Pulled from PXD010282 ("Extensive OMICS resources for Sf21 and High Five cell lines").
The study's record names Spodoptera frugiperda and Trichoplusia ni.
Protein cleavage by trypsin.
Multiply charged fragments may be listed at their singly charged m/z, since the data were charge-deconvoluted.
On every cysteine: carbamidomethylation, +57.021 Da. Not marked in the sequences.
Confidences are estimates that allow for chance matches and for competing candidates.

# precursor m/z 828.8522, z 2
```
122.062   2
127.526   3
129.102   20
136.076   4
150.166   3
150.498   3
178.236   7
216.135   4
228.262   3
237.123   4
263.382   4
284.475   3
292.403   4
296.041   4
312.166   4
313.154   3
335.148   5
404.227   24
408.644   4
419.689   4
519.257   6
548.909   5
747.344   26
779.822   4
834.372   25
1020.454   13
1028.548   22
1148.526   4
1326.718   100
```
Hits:
1. YTEDQWSPMN(+0.98)TAGR: 0.90
Modified residues: deamidation on N10 | Molecular formula: C70H101N19O26S | Monoisotopic mass: 1655.6886 Da | Intensity explained: 34% | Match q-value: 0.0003 | Species: Trichoplusia ni | Observed mass: 1655.690 Da | Residues the ladder does not order: Y1-D4, P8-M9, T11-R14
Matched peaks: 136.076 [immonium Y], 237.123 [a2], 404.227 [y4], 519.257 [y5], 747.344 [y7], 834.372 [y8], 1020.454 [y9], 1148.526 [y10]